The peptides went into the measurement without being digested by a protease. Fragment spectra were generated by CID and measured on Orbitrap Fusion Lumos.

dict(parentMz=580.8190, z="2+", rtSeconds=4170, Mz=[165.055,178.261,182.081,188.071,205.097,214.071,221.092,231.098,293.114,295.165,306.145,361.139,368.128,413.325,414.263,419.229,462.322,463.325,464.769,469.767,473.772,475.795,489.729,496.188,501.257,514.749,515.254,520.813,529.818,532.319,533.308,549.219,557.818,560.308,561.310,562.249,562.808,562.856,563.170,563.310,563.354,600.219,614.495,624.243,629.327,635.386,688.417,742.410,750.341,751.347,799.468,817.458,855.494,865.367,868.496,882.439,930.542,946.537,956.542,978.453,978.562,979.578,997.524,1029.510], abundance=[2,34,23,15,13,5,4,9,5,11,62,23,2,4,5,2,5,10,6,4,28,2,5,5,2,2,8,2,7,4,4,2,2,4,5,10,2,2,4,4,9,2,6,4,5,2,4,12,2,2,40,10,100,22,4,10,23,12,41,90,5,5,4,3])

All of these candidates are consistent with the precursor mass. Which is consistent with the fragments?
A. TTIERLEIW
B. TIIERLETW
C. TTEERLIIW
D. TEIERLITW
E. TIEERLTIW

Candidate D, TEIERLITW. Matched ions (b and y): 3 for A, 4 for B, 2 for C, 12 for D and 8 for E.

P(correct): 99%
Peaks accounted for: y(1) 205.097; y(2) 306.145; y(3) 419.229; y(4) 532.319; y(5) 688.417; y(6) 817.458; y(7) 930.542; b(2) 231.098; b(5) 629.327; b(6) 742.410; b(7) 855.494; b(8) 956.542; b(8)-18^2 469.767